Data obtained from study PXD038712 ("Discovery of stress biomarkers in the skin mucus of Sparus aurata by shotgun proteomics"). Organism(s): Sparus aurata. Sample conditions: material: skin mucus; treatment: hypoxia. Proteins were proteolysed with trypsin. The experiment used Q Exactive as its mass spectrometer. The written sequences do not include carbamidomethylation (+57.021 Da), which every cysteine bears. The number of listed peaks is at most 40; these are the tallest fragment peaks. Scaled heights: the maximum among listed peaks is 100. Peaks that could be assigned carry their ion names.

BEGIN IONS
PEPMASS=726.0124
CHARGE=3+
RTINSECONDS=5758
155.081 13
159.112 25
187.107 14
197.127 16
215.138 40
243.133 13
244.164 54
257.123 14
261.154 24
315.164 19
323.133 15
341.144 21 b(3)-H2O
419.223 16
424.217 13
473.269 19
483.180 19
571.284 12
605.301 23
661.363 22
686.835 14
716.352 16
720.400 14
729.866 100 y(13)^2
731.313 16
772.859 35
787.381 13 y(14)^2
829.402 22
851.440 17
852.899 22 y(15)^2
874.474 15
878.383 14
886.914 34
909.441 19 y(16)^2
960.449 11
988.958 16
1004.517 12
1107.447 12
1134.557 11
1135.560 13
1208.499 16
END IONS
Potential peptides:
* ETQLMDPSLRPEDAAAFER (prob. 60%)
Likely also present: SVQMEGLVWGQSK (2+), giving b(2) 187.11, b(3) 315.16, y(4) 419.22, y(5) 605.30, y(8) 874.47, y(10) 1134.56